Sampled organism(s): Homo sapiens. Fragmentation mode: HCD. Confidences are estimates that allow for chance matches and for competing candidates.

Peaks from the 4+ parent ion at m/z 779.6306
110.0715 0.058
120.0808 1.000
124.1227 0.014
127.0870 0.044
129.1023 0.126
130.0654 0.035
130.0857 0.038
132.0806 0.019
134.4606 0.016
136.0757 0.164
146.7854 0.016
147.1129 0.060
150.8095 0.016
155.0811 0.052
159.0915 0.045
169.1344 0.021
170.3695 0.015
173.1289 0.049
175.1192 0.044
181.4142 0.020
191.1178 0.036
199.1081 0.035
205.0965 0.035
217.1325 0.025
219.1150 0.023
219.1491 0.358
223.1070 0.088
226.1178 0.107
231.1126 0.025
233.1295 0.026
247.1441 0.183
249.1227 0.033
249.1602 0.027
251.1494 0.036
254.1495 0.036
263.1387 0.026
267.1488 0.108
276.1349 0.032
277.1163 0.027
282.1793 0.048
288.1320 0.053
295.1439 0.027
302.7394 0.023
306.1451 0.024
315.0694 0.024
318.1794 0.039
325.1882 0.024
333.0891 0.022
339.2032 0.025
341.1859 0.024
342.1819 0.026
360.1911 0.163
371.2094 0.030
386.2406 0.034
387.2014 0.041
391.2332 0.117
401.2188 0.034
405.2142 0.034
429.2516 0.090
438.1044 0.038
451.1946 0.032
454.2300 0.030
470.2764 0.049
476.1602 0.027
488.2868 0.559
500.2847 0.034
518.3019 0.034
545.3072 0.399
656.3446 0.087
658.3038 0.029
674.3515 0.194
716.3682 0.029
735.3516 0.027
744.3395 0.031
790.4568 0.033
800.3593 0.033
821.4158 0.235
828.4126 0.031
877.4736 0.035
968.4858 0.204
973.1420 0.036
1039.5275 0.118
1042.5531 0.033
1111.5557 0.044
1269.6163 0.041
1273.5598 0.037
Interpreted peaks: [(147.1129, "y_1 +K"), (391.2332, "y_3 +PF"), (488.2868, "y_4 +P"), (545.3072, "y_5 +G"), (674.3515, "y_6 +E"), (821.4158, "y_7 +F"), (968.4858, "y_8 +F"), (1039.5275, "y_9 +A"), (500.2847, "b_4"), (130.0857, "y_1-NH3"), (470.2764, "y_4-H2O"), (656.3446, "y_6-H2O"), (129.1023, "a_1"), (127.0870, "int. GP-CO"), (155.0811, "int. GP"), (191.1178, "int. AF-CO"), (219.1150, "int. AF"), (249.1227, "int. FE-CO"), (267.1488, "int. FF-CO"), (277.1163, "int. FE"), (295.1439, "int. FF"), (342.1819, "int. PPF"), (120.0808, "imm. F"), (136.0757, "imm. Y")]
Peptide: [Carbamyl]-IKQSRPYRLATGSDDNC[Carbamidomethyl]AAFFEGPPFK (probable, 90%)
Chemical formula: C138H207N39O42S
Calculated monoisotopic mass: 3114.4982 Da
Precursor error: -1.6 ppm
Intensity explained: 58%
Backbone bonds with an ion: 9 of 26
Observed mass: 3114.493 Da